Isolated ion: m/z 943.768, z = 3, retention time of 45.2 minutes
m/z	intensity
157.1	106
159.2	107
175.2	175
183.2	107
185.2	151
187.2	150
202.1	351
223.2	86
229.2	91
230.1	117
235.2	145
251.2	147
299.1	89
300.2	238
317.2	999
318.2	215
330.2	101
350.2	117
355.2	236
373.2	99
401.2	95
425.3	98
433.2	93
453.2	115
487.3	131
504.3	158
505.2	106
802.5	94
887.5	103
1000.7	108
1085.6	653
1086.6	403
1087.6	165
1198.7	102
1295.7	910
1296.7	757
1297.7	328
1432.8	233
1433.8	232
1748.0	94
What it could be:
* SNDMGEVSYVSLDHPIPTGYYPTMR, probability 99%
PTMs: none
Chemical formula: C124H185N31O41S2
Monoisotopic mass: 2828.2786 Da
Share of listed intensity explained: 70%
Backbone bonds with an ion: 11 of 24
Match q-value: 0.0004
Stretches of unproven order: S1-N2, M4-V10, S11-D13, P17-T18, P22-M24
Fragment ions: 157.1 [y1-H2O], 159.2 [b3^2+], 175.2 [y1], 185.2 [b2-NH3], 202.1 [b2], 299.1 [b3-H2O], 300.2 [b3-NH3], 317.2 [b3], 487.3 [y4-NH3 or b5-H2O], 504.3 [y4], 802.5 [b8-H2O], 887.5 [y7], 1000.7 [b19^2+], 1085.6 [y9], 1086.6 [y9 isotope], 1198.7 [y10], 1295.7 [y11], 1296.7 [y11 isotope], 1432.8 [y12], 1433.8 [y12 isotope], 1748.0 [y15]

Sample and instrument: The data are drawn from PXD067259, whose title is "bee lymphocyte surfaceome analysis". The sample derives from Apis mellifera. The study maps the cell surface proteome (surfaceome) of honey bee hemocytes to catalogue proteins that mediate immune cell interactions. Hemocytes were shaved with trypsin to release surface peptides, which were analysed by shotgun proteomics alongside transcriptomics. Sample details: material: hemocytes; extract: cell-surface tryptic shaving peptides. The digestion used trypsin. The mass spectrometer used was Orbitrap Exploris 240, with HCD as the fragmentation method. Fragments were measured at unit resolution, so match them within 0.5 m/z.